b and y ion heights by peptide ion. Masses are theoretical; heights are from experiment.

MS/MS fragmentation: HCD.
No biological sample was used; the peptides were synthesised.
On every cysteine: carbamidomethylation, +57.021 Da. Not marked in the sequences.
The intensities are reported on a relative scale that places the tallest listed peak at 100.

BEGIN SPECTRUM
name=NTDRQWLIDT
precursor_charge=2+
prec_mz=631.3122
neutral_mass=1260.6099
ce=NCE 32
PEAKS
	120.0655 = 20 "y1"
	216.0979 = 7 "b2"
	235.0925 = 31 "y2"
	401.1855 = 8 "b6^2"
	457.7276 = 9 "b7^2"
	487.2259 = 5 "b4"
	514.2696 = 2 "b8^2"
	615.2845 = 16 "b5"
	801.3638 = 52 "b6"
	914.4479 = 100 "b7"
	1027.5320 = 38 "b8"
	1046.5265 = 6 "y8"
	1142.5588 = 8 "b9"
END SPECTRUM

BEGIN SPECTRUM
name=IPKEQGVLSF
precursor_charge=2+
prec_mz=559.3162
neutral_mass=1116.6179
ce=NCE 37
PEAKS
	166.0863 = 100 "y1"
	211.1441 = 7 "b2"
	253.1183 = 96 "y2"
	339.2391 = 8 "b3"
	366.2024 = 3 "y3"
	376.7187 = 2 "b7^2"
	468.2816 = 8 "b4"
	596.3402 = 6 "b5"
	653.3617 = 16 "b6"
	752.4301 = 67 "b7"
	865.5142 = 14 "b8"
	907.4883 = 4 "y8"
	952.5462 = 3 "b9"
	1004.5411 = 12 "y9"
END SPECTRUM

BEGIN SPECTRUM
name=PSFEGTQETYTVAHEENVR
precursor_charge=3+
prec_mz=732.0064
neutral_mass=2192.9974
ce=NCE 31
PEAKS
	175.1190 = 32 "y1"
	185.0921 = 80 "b2"
	274.1874 = 5 "y2"
	332.1605 = 24 "b3"
	388.2303 = 13 "y3"
	392.1908 = 44 "y6^2"
	427.7094 = 18 "y7^2"
	461.2031 = 37 "b4"
	477.2436 = 11 "y8^2"
	517.2729 = 21 "y4"
	527.7675 = 15 "y9^2"
	609.2991 = 12 "y10^2"
	646.3155 = 52 "y5"
	659.8229 = 25 "y11^2"
	724.3442 = 29 "y12^2"
	747.3308 = 10 "b7"
	783.3744 = 85 "y6"
	788.3735 = 20 "y13^2"
	838.8973 = 23 "y14^2"
	854.4115 = 100 "y7"
	867.4081 = 69 "y15^2"
	931.9294 = 32 "y16^2"
	953.4799 = 40 "y8"
	977.4211 = 16 "b9"
	1005.4636 = 36 "y17^2"
	1048.9796 = 39 "y18^2"
	1054.5276 = 47 "y9"
	1217.5909 = 23 "y10"
	1318.6385 = 22 "y11"
	1447.6812 = 12 "y12"
END SPECTRUM

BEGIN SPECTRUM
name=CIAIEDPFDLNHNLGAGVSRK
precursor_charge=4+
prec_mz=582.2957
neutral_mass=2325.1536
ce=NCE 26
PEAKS
	147.1128 = 1 "y1"
	273.6715 = 8 "y5^2"
	274.1220 = 56 "b2"
	309.1901 = 7 "y6^2"
	337.7008 = 7 "y7^2"
	345.1591 = 46 "b3"
	384.8793 = 1 "y11^3"
	390.2459 = 10 "y3"
	422.5739 = 4 "y12^3"
	451.2643 = 1 "y9^2"
	458.2432 = 15 "b4"
	460.9163 = 3 "y13^3"
	489.3144 = 2 "y4"
	519.7938 = 9 "y10^2"
	542.2900 = 90 "y15^3"
	546.3358 = 22 "y5"
	576.8152 = 18 "y11^2"
	580.6323 = 19 "y16^3"
	587.2858 = 8 "b5"
	617.3729 = 9 "y6"
	623.6465 = 28 "y17^3"
	633.3573 = 26 "y12^2"
	661.3412 = 29 "y18^3"
	674.3944 = 22 "y7"
	685.0202 = 63 "y19^3"
	690.8707 = 74 "y13^2"
	702.3127 = 36 "b6"
	764.4050 = 29 "y14^2"
	770.3484 = 6 "b13^2"
	787.4785 = 2 "y8"
	799.3655 = 6 "b7"
	812.9313 = 100 "y15^2"
	855.4012 = 4 "b15^2"
	870.4448 = 50 "y16^2"
	901.5214 = 2 "y9"
	934.9661 = 84 "y17^2"
	1061.4608 = 2 "b9"
END SPECTRUM

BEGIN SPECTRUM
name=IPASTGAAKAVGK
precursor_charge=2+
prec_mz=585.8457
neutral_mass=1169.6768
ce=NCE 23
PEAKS
	147.1128 = 2 "y1"
	204.1343 = 9 "y2"
	211.1441 = 8 "b2"
	282.1812 = 6 "b3"
	303.2027 = 2 "y3"
	369.2133 = 4 "b4"
	374.2398 = 3 "y4"
	445.2587 = 1 "y10^2"
	470.2609 = 4 "b5"
	480.7773 = 7 "y11^2"
	484.2822 = 1 "b11^2"
	502.3347 = 2 "y5"
	527.2824 = 1 "b6"
	529.3036 = 100 "y12^2"
	573.3719 = 2 "y6"
	598.3195 = 1 "b7"
	644.4090 = 1 "y7"
	669.3566 = 1 "b8"
	701.4304 = 7 "y8"
	797.4516 = 2 "b9"
	802.4781 = 5 "y9"
	868.4887 = 2 "b10"
	889.5101 = 6 "y10"
	960.5472 = 11 "y11"
	967.5571 = 6 "b11"
	1024.5786 = 1 "b12"
	1057.6000 = 2 "y12"
END SPECTRUM

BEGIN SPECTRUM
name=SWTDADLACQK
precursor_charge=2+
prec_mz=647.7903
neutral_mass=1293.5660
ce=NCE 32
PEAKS
	147.1128 = 26 "y1"
	274.1186 = 79 "b2"
	275.1714 = 10 "y2"
	375.1663 = 6 "b3"
	435.2020 = 43 "y3"
	506.2391 = 40 "y4"
	619.3232 = 29 "y5"
	734.3502 = 30 "y6"
	805.3873 = 36 "y7"
	920.4142 = 44 "y8"
	1021.4619 = 100 "y9"
END SPECTRUM

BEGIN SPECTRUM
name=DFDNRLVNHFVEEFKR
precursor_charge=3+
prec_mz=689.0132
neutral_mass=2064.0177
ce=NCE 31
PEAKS
	175.1190 = 39 "y1"
	263.1026 = 6 "b2"
	303.2139 = 4 "y2"
	324.6404 = 2 "b5^2"
	354.6874 = 1 "y5^2"
	378.1296 = 2 "b3"
	381.1825 = 2 "b6^2"
	404.2216 = 3 "y6^2"
	430.7167 = 2 "b7^2"
	450.2823 = 14 "y3"
	477.7558 = 11 "y7^2"
	487.7382 = 2 "b8^2"
	492.1725 = 1 "b4"
	546.2853 = 26 "y8^2"
	556.2676 = 89 "b9^2"
	579.3250 = 21 "y4"
	603.3067 = 8 "y9^2"
	629.8018 = 40 "b10^2"
	648.2736 = 6 "b5"
	652.8409 = 3 "y10^2"
	679.3360 = 15 "b11^2"
	708.3675 = 60 "y5"
	709.3830 = 21 "y11^2"
	743.8573 = 8 "b12^2"
	761.3577 = 7 "b6"
	787.4335 = 1 "y12^2"
	807.4359 = 100 "y6"
	844.4550 = 4 "y13^2"
	860.4261 = 15 "b7"
	881.9128 = 1 "b14^2"
	901.9684 = 9 "y14^2"
	945.9603 = 3 "b15^2"
	954.5043 = 46 "y7"
	974.4690 = 52 "b8"
	1091.5632 = 4 "y8"
	1111.5280 = 10 "b9"
	1205.6062 = 2 "y9"
	1258.5963 = 1 "b10"
END SPECTRUM

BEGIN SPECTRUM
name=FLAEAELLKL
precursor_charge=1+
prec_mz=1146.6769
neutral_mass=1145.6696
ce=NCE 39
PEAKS
	132.1019 = 2 "y1"
	260.1969 = 43 "y2"
	261.1598 = 100 "b2"
	332.1969 = 53 "b3"
	373.2809 = 7 "y3"
	461.2395 = 40 "b4"
	486.3650 = 4 "y4"
	532.2766 = 25 "b5"
	661.3192 = 23 "b6"
	774.4033 = 2 "b7"
	815.4873 = 2 "y7"
END SPECTRUM

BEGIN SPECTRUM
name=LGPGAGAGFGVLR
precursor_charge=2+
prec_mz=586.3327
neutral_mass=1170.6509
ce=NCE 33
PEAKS
	171.1128 = 3 "b2"
	175.1190 = 7 "y1"
	268.1656 = 1 "b3"
	288.2030 = 3 "y2"
	325.1870 = 3 "b4"
	360.2136 = 1 "y7^2"
	387.2714 = 1 "y3"
	388.7243 = 1 "y8^2"
	396.2242 = 6 "b5"
	424.2429 = 1 "y9^2"
	444.2929 = 8 "y4"
	452.7536 = 1 "y10^2"
	453.2456 = 1 "b6"
	501.2800 = 100 "y11^2"
	524.2827 = 1 "b7"
	529.7907 = 19 "y12^2"
	581.3042 = 1 "b8"
	591.3613 = 5 "y5"
	648.3828 = 27 "y6"
	719.4199 = 14 "y7"
	728.3726 = 1 "b9"
	776.4413 = 54 "y8"
	847.4785 = 18 "y9"
	884.4625 = 1 "b11"
	904.4999 = 31 "y10"
	1001.5527 = 4 "y11"
	1058.5741 = 4 "y12"
END SPECTRUM

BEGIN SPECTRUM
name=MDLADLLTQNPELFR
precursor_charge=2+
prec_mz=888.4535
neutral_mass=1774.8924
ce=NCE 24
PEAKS
	175.1190 = 11 "y1"
	247.0747 = 11 "b2"
	322.1874 = 15 "y2"
	360.1588 = 23 "b3"
	431.1959 = 9 "b4"
	435.2714 = 7 "y3"
	546.2228 = 21 "b5"
	564.3140 = 2 "y4"
	659.3069 = 32 "b6"
	661.3668 = 50 "y5"
	708.8777 = 2 "y12^2"
	765.4197 = 3 "y13^2"
	772.3909 = 24 "b7"
	775.4097 = 43 "y6"
	873.4387 = 9 "b8"
	903.4683 = 38 "y7"
	1001.4972 = 6 "b9"
	1004.5160 = 100 "y8"
	1115.5402 = 8 "b10"
	1117.6000 = 56 "y9"
	1230.6841 = 16 "y10"
	1345.7111 = 24 "y11"
	1416.7482 = 9 "y12"
	1601.7880 = 1 "b14"
END SPECTRUM

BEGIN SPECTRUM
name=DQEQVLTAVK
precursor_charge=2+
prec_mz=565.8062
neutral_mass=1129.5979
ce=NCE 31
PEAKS
	147.1128 = 82 "y1"
	244.0928 = 95 "b2"
	246.1812 = 17 "y2"
	317.2183 = 25 "y3"
	373.1354 = 24 "b3"
	418.2660 = 53 "y4"
	501.1940 = 9 "b4"
	531.3501 = 65 "y5"
	600.2624 = 6 "b5"
	630.4185 = 47 "y6"
	758.4771 = 49 "y7"
	887.5197 = 100 "y8"
END SPECTRUM

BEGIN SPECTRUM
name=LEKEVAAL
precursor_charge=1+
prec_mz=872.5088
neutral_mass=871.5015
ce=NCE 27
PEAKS
	243.1339 = 7 "b2"
	371.2289 = 20 "b3"
	500.2715 = 79 "b4"
	599.3399 = 98 "b5"
	630.3821 = 32 "y6"
	670.3770 = 88 "b6"
	741.4141 = 100 "b7"
	759.4247 = 9 "y7"
END SPECTRUM

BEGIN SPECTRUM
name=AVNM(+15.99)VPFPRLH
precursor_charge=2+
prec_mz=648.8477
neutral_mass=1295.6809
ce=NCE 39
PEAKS
	156.0768 = 13 "y1"
	171.1128 = 13 "b2"
	269.1608 = 7 "y2"
	285.1557 = 44 "b3"
	383.7216 = 2 "y6^2"
	425.2619 = 2 "y3"
	432.1911 = 17 "b4"
	514.7709 = 1 "b9^2"
	522.3147 = 19 "y4"
	531.2595 = 1 "b5"
	669.3831 = 5 "y5"
	766.4359 = 100 "y6"
	865.5043 = 11 "y7"
	1012.5397 = 1 "y8"
	1028.5345 = 1 "b9"
	1126.5826 = 1 "y9"
END SPECTRUM